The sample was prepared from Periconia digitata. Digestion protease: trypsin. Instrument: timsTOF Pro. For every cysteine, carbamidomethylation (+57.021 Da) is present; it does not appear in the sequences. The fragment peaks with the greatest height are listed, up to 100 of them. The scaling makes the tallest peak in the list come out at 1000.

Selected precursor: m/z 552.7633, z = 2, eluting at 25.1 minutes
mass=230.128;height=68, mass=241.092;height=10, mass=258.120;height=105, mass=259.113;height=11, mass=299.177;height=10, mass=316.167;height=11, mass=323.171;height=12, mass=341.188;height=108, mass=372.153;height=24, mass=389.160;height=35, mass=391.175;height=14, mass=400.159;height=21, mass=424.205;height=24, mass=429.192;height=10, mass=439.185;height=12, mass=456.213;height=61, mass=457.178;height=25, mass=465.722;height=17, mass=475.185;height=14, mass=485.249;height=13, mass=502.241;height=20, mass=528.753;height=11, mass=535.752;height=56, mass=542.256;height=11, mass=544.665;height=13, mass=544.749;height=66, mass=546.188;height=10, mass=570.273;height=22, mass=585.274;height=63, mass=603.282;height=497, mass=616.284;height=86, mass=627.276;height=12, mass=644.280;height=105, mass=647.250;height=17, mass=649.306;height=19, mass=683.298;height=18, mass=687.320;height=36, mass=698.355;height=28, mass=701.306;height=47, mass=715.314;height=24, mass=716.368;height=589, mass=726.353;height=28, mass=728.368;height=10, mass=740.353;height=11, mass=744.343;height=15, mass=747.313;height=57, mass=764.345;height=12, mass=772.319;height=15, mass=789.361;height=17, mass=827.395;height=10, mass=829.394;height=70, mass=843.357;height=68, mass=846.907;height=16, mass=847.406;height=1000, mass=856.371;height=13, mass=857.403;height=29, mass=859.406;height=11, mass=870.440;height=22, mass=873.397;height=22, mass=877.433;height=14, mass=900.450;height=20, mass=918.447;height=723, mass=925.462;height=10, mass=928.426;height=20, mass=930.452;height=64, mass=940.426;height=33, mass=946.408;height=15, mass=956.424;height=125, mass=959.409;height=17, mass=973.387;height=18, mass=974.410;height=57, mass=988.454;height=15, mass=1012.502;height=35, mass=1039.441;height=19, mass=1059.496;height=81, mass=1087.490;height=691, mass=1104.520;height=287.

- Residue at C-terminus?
  Residue: lysine (K).

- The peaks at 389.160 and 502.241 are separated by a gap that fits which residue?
  Difference 113.081, in line with leucine or isoleucine (L/I) (residue mass 113.084).

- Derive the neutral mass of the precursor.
  1103.512 Da = 2 × (m/z − 1.00728).

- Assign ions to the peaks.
  m/z 341.19: y3
m/z 456.21: y4
m/z 603.28: y5
m/z 716.37: y6
m/z 847.41: y7
m/z 424.21: y7^2+
m/z 918.45: y8
m/z 258.12: b2
m/z 389.16: b3
m/z 502.24: b4
m/z 649.31: b5
m/z 764.35: b6
m/z 439.19: y4-17
m/z 585.27: y5-18
m/z 698.36: y6-18
m/z 829.39: y7-18
m/z 230.13: a2
m/z 1104.52: prec
m/z 316.17: internal AMI
m/z 400.16: internal FDH
m/z 457.18: internal FDHG

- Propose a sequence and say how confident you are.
  WAMIFDHGK, probability 0.99

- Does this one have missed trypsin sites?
  Zero missed sites.

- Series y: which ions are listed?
  y3, y4, y5, y6, y7 and y8.